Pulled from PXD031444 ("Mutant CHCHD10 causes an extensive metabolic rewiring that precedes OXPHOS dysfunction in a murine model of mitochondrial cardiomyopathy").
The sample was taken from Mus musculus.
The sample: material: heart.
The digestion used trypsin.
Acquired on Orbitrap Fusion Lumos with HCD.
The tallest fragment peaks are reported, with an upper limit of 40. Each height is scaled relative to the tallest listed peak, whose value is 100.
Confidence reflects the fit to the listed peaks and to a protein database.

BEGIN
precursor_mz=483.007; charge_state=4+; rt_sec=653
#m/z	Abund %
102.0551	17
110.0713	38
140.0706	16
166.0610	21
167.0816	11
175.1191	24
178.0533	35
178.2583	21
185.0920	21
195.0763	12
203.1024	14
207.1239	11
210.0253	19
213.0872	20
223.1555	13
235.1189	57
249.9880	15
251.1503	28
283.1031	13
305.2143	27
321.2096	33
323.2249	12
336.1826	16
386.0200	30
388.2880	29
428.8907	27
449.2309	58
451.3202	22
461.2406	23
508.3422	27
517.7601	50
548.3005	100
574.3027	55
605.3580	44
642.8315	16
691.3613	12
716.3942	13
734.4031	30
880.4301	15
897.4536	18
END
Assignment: [TMTpro]-QDPHLHPENPERR
Confidence: 0.99
Mods: a TMTpro tag on the N-terminus; Theoretical neutral mass: 1927.9937 Da; Backbone bonds with an ion: 7 of 12; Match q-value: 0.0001; Taxon: Mus musculus
Peak labels: 102.06 = imm. E; 110.07 = imm. H; 175.12 = y1; 185.09 = internal-DP-CO; 207.12 = internal-PH-CO; 213.09 = internal-DP; 223.16 = internal-HL-CO; 235.12 = internal-PH; 251.15 = internal-HL; 305.21 = tag ion; 336.18 = y5 2+; 428.89 = y10 3+; 449.23 = y7 2+; 461.24 = y11 3+; 517.76 = y8 2+; 548.30 = b2; 574.30 = y9 2+; 642.83 = y10 2+; 691.36 = y11 2+; 880.43 = y7-NH3; 897.45 = y7